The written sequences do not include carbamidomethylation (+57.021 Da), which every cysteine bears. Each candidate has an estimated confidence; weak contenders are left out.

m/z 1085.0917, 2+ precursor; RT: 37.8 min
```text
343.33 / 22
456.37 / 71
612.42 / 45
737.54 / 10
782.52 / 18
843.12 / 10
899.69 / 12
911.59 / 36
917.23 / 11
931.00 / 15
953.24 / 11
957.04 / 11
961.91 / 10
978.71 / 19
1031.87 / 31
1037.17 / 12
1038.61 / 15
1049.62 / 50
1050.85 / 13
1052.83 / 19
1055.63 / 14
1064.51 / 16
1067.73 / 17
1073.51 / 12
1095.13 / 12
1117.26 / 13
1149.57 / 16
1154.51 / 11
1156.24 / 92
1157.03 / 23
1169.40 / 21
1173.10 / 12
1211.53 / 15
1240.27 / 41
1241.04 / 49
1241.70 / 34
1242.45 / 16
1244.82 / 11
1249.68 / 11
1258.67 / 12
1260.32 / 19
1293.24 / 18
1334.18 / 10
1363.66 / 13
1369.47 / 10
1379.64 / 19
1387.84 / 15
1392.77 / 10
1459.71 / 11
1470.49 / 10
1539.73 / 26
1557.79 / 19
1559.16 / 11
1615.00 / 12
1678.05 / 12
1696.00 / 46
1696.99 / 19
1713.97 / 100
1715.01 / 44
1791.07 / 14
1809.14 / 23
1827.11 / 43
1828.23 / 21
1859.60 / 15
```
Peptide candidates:
  ELTASTATVELAAEAVGVIPAR (90%)
Chemical formula: C94H161N25O33; Theoretical neutral mass: 2168.1689 Da; Cleavages seen: 6 of 21; Neutral mass: 2168.169 Da; Residues the ladder does not order: E1-A13, A15-V16, P20-R22
What each peak is: y3+ = 343.33 | y4+ = 456.37 | y6+ = 612.42 | y8+ = 782.52 | y9+ = 911.59 | b13+ = 1258.67 | b14+ = 1387.84 | b16+ = 1557.79 | b17+ = 1615.00 | b18-H2O+ = 1696.00 | b18-H2O+ M+1 = 1696.99 | b18+ = 1713.97 | b18+ M+1 = 1715.01 | y19-NH3+ or b19-H2O+ = 1809.14 | b19+ = 1827.11 | b19+ M+1 = 1828.23

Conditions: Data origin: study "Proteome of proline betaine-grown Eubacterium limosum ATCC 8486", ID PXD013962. Species of origin: Eubacterium limosum. Sample details: strain: ATCC 8486; material: cells; medium: defined medium with 50 mM proline betaine; treatment: growth substrate proline betaine. Protease: trypsin. Run on Orbitrap Fusion. Fragment m/z values are accurate only to about 0.5.